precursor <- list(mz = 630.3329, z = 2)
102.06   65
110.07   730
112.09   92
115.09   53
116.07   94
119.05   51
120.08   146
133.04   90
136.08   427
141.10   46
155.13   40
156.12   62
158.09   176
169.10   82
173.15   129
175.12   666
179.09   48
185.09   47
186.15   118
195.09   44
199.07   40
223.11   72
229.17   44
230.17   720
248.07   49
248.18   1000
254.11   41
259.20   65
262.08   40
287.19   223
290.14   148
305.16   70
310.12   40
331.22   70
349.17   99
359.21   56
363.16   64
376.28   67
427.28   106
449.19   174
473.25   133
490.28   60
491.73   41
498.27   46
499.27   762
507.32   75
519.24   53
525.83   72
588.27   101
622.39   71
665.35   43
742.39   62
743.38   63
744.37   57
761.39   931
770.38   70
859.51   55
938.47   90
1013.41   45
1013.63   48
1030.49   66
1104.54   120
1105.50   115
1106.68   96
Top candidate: (tmt)-GPDPSSPAFR [firm, 99%]
PTMs: a TMT 6/10/11-plex tag on the N-terminus; Chemical formula: C53[13C]4H87N14[15N]O17
Peak labels:
102.06   65 <?>
110.07   730 <?>
112.09   92 <imm. R-NH3>
115.09   53 <?>
116.07   94 <?>
119.05   51 <?>
120.08   146 <imm. F>
133.04   90 <?>
136.08   427 <?>
141.10   46 <?>
155.13   40 <?>
156.12   62 <?>
158.09   176 <y1-NH3>
169.10   82 <?>
173.15   129 <?>
175.12   666 <y1>
179.09   48 <?>
185.09   47 <?>
186.15   118 <?>
195.09   44 <?>
199.07   40 <?>
223.11   72 <?>
229.17   44 <?>
230.17   720 <intact tag>
248.07   49 <?>
248.18   1000 <?>
254.11   41 <?>
259.20   65 <a1>
262.08   40 <?>
287.19   223 <b1>
290.14   148 <?>
305.16   70 <y2-NH3>
310.12   40 <?>
331.22   70 <?>
349.17   99 <?>
359.21   56 <?>
363.16   64 <?>
376.28   67 <?>
427.28   106 <?>
449.19   174 <?>
473.25   133 <y4-NH3>
490.28   60 <y4>
491.73   41 <?>
498.27   46 <?>
499.27   762 <b3>
507.32   75 <?>
519.24   53 <?>
525.83   72 <?>
588.27   101 <?>
622.39   71 <?>
665.35   43 <b5-H2O>
742.39   62 <a6>
743.38   63 <y7-H2O>
744.37   57 <y7-NH3>
761.39   931 <y7>
770.38   70 <b6>
859.51   55 <?>
938.47   90 <?>
1013.41   45 <?>
1013.63   48 <?>
1030.49   66 <?>
1104.54   120 <?>
1105.50   115 <?>
1106.68   96 <?>

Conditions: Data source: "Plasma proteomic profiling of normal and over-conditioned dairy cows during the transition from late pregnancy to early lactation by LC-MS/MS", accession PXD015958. The biological source of the sample is Bos taurus. The protease here was trypsin. Which instrument? Q Exactive Plus.